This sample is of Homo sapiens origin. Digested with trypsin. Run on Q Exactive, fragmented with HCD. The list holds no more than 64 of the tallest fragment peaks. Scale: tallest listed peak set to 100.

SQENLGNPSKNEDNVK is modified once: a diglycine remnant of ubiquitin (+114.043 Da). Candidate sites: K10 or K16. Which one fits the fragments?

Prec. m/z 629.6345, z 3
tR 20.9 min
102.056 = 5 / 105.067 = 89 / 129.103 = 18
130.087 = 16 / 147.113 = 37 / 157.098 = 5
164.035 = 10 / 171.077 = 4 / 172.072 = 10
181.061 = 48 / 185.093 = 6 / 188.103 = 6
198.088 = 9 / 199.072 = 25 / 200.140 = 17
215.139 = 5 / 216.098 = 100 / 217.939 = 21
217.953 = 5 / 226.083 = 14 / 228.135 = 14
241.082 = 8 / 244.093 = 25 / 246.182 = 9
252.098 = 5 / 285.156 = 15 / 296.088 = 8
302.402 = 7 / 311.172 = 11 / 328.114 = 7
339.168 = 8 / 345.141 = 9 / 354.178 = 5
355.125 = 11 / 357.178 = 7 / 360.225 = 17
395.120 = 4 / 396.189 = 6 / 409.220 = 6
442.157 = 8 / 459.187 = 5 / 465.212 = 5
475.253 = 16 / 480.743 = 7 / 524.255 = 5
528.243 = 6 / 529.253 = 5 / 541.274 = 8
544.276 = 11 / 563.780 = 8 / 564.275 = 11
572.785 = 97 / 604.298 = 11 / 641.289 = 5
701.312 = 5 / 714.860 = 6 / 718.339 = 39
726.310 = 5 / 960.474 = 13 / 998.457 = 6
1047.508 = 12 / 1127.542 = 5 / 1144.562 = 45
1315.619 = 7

Agreement with y1 at 147.113, y4 at 475.253 and y5 at 604.298 is found for K10 but not for K16. Answer: K10 (SQENLGNPSK[GG]NEDNVK).

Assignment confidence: 0.99
Ion assignments: 216.10 -> b2, 572.79 -> y9^2, 1144.56 -> y9, 718.34 -> y6, 147.11 -> y1, 244.09 -> int. EN, 199.07 -> b2-NH3, 129.10 -> y1-H2O, 200.14 -> int. NL-CO, 360.23 -> y3, 475.25 -> y4, 130.09 -> y1-NH3, 285.16 -> int. NLG, 228.14 -> int. NL, 226.08 -> int. EN-H2O, 960.47 -> y7, 1047.51 -> y8, 564.28 -> y9-NH3^2, 604.30 -> y5, 172.07 -> int. GN, 246.18 -> y2, 198.09 -> b2-H2O, 345.14 -> b3, 339.17 -> int. ENL-H2O, 563.78 -> y9-H2O^2, 442.16 -> b4-NH3, 541.27 -> int. NPSK[GG], 328.11 -> b3-NH3, 480.74 -> y7^2, 357.18 -> int. ENL, 1315.62 -> y11, 714.86 -> y12^2, 188.10 -> a2, 185.09 -> int. PS, 157.10 -> int. PS-CO, 524.26 -> y8^2, 1127.54 -> y9-NH3, 459.19 -> b4, 726.31 -> b7-NH3, 102.06 -> E immonium, 701.31 -> y6-NH3